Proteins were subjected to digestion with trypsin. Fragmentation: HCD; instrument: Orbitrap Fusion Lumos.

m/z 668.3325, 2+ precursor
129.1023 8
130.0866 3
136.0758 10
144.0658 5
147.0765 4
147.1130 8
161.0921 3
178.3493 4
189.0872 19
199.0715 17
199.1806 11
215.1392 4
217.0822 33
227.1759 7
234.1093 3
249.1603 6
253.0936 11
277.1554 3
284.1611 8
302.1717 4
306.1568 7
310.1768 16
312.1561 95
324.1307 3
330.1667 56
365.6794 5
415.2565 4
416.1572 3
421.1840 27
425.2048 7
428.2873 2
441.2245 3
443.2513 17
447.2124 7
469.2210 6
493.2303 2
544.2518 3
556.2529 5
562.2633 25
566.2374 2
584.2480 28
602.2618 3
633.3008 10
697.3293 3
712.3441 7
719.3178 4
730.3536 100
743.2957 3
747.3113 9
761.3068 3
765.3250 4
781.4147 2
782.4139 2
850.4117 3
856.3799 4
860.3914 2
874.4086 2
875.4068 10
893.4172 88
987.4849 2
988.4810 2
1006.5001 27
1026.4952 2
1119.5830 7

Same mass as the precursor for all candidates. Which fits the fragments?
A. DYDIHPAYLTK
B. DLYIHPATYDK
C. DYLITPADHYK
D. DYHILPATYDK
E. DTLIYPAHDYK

Option E.

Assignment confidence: 99%
Interpreted peaks: 147.1130 y1+ | 310.1768 y2+ | 425.2048 y3+ | 562.2633 y4+ | 633.3008 y5+ | 730.3536 y6+ | 365.6794 y6++ | 893.4172 y7+ | 447.2124 y7++ | 1006.5001 y8+ | 1119.5830 y9+ | 217.0822 b2+ | 330.1667 b3+ | 443.2513 b4+ | 1026.4952 b9+ | 129.1023 y1-H2O+ | 130.0866 y1-NH3+ | 544.2518 y4-H2O+ | 712.3441 y6-H2O+ | 875.4068 y7-H2O+ | 199.0715 b2-H2O+ | 312.1561 b3-H2O+ | 189.0872 a2+ | 302.1717 a3+ | 415.2565 a4+ | 199.1806 int(LI-CO) | 215.1392 int(TL) | 227.1759 int(LI) | 249.1603 int(IY-CO) | 253.0936 int(HD) | 277.1554 int(IY) | 306.1568 int(PAH) | 324.1307 int(AHD) | 416.1572 int(HDY) | 421.1840 int(PAHD) | 469.2210 int(YPAH) | 584.2480 int(PAHDY) | 136.0758 immonium Y